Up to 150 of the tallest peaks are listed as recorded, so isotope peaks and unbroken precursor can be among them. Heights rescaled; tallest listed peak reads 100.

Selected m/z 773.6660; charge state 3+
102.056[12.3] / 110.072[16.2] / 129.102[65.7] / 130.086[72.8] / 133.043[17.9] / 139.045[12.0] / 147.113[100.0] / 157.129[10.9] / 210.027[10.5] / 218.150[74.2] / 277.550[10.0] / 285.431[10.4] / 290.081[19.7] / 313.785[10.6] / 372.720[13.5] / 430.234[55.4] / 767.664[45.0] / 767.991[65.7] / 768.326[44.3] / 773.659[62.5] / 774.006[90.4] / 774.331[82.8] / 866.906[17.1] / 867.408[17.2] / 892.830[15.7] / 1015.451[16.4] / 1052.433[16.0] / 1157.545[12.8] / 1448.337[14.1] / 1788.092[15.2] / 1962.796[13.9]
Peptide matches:
- EC(+57.02)C(+57.02)HGDLLEC(+57.02)ADDRAE(+57.02)LAK | 0.30
Neutral mass: 2317.976 Da
Peaks accounted for: y1 = 147.113, y2 = 218.150, y6^2 = 372.720, y7^2 = 430.234, y15^2 = 866.906, y17^2 = 1015.451, b2 = 290.081, y1-H2O = 129.102, y1-NH3 = 130.086, b15-H2O^2 = 892.830, a1 = 102.056, p-H2O^3 = 767.664, p^3 = 773.659, H immonium = 110.072, C(cam) immonium = 133.043, p-H2O^3 13C = 767.991, p-H2O^3 13C2 = 768.326, y15^2 13C = 867.408

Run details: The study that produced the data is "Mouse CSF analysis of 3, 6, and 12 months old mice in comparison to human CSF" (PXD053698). Species in the dataset: Homo sapiens and Mus musculus. 5 µl CSF digested with LysC/trypsin in deoxycholate buffer, reduced/alkylated, STAGE-tip C18 desalted; nanoLC C18 30 cm column, 200 min gradient, Q Exactive top-10 data-dependent acquisition, label-free quantification. Experimental condition: material: cerebrospinal fluid. Proteolytic enzyme: trypsin. Note that the data were acquired on Q Exactive with HCD fragmentation.